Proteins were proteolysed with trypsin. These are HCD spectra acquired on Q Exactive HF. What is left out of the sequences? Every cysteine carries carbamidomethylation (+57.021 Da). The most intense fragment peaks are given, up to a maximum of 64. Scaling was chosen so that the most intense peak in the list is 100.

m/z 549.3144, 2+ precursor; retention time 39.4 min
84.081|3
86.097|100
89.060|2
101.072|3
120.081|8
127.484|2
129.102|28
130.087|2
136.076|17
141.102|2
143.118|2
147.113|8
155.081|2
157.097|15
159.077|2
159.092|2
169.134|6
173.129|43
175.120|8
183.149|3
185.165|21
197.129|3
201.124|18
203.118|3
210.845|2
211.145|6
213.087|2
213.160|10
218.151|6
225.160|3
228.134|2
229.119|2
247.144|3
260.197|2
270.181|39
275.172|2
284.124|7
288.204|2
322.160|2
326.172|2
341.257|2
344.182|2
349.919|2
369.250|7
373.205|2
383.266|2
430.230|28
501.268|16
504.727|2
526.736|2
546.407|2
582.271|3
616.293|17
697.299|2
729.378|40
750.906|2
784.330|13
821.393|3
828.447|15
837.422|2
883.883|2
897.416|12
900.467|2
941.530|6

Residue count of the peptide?
Its length is 11 residues.

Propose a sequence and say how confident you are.
GVLVLDAPADK, 98%

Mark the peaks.
y1 +K at 147.113, y4 +PAD at 430.230, y5 +A at 501.268, y6 +D at 616.293, y7 +L at 729.378, y8 +V at 828.447, y9 +L at 941.530, b2 +GV at 157.097, b3 +L at 270.181, b4 +V at 369.250, y1-NH3 at 130.087, a2 at 129.102, a4 at 341.257, internal VL-CO at 185.165, internal LD-CO at 201.124, internal VL at 213.160, internal LD at 229.119, internal DAP at 284.124, K-NH3 immonium at 84.081, L/I immonium at 86.097

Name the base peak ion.
Assignment for m/z 86.097: L/I immonium, i.e. the immonium ion of leucine or isoleucine.

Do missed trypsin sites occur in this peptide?
It has none.